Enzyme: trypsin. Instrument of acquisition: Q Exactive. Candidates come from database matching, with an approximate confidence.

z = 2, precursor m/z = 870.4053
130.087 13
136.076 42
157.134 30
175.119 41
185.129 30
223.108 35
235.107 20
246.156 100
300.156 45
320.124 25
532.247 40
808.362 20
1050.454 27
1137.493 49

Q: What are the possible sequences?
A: IADFGVSNQFEGNDAR, very high, 99%

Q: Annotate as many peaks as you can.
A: 246.156 is y2; 1137.493 is y10; 300.156 is b3; 175.119 is y1; 532.247 is y5; 157.134 is a2; 185.129 is b2; 1050.454 is y9; 320.124 is int(DFG); 808.362 is y7

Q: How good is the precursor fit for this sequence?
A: From the calculated m/z, 870.4028, an error of +2.9 ppm follows.

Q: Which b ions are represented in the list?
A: b2 and b3.